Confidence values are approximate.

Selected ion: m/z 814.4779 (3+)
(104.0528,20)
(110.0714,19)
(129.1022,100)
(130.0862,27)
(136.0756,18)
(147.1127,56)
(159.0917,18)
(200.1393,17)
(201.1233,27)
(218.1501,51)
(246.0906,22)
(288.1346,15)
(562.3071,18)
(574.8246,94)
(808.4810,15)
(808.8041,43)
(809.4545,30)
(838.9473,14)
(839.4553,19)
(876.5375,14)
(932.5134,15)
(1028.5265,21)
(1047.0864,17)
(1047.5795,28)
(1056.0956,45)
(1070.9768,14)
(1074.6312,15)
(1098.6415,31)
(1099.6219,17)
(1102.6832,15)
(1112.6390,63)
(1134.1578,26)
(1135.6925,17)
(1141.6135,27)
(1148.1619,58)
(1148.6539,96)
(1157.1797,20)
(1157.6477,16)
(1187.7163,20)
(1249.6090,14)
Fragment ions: 129.10 -> y(1)-H2O | 130.09 -> y(1)-NH3 | 147.11 -> y(1) | 200.14 -> y(2)-H2O | 201.12 -> y(2)-NH3 | 218.15 -> y(2) | 562.31 -> b(11)-H2O++ | 808.48 -> parent-H2O+++ | 808.80 -> parent-NH3+++ | 839.46 -> b(16)-NH3++ | 1028.53 -> b(10) | 1047.09 -> b(20)-H2O++ | 1047.58 -> b(20)-NH3++ | 1056.10 -> b(20)++ | 1074.63 -> y(10) | 1098.64 -> y(21)-H2O++ | 1112.64 -> b(21)++ | 1134.16 -> y(22)-H2O++ | 1141.61 -> b(11) | 1148.16 -> b(22)++ | 1148.65 -> b(22)++ iso1 | 1187.72 -> y(11)
Matches: {"RALLANQACSLILNGRITTTLAK": 0.90}
Mods: none | Share of listed intensity explained: 68% | Backbone bonds with an ion: 7 of 22 | Protein match: Large ribosomal subunit protein bL17 (rplQ, B2UL54) | Residues: 18-40 | Protein's organism: Akkermansia muciniphila | Observed mass: 2440.412 Da

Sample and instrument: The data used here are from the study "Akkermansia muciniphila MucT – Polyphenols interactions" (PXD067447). Sampled organism(s): Akkermansia muciniphila ATCC BAA-835. Peptides were produced with trypsin as the protease. Recorded with HCD fragmentation (instrument: Orbitrap Exploris 480).